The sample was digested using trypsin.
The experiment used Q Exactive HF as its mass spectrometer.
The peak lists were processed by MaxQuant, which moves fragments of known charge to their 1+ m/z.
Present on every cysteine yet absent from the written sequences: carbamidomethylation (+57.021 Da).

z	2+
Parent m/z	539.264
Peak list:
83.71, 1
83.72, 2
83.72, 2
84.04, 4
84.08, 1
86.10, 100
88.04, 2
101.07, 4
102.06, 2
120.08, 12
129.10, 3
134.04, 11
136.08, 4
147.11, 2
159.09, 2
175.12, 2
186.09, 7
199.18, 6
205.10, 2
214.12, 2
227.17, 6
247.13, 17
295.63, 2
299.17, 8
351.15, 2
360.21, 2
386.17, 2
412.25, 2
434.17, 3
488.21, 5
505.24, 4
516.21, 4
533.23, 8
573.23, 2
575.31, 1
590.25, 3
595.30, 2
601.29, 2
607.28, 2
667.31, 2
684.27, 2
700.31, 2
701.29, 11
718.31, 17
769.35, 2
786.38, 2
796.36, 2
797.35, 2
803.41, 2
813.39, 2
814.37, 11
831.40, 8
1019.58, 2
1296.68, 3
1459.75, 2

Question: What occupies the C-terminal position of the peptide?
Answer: Aspartate, written D.

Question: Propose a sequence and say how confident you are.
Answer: FGDNVGQLLD
Chance of being right: 0.99

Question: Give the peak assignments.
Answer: 84.04 is Imm-Q-NH3; 86.10 is Imm-L/I; 88.04 is Imm-D; 101.07 is Imm-Q; 120.08 is Imm-F; 134.04 is y1+; 186.09 is internal GQ; 199.18 is internal LL-CO; 205.10 is b2+; 214.12 is internal NV; 227.17 is internal LL; 247.13 is y2+; 299.17 is internal GQL; 360.21 is y3+; 386.17 is internal GDNV; 412.25 is internal GQLL; 434.17 is b4+; 505.24 is a5+; 516.21 is b5-NH3+; 533.23 is b5+; 573.23 is b6-NH3+; 590.25 is b6+; 700.31 is b7-H2O+; 701.29 is b7-NH3+; 718.31 is b7+; 803.41 is a8+; 813.39 is b8-H2O+; 814.37 is b8-NH3+; 831.40 is b8+

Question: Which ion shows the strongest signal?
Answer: Peak m/z 86.10 -> Imm-L/I: the immonium ion of leucine or isoleucine.

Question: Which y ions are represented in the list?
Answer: y1, y2 and y3.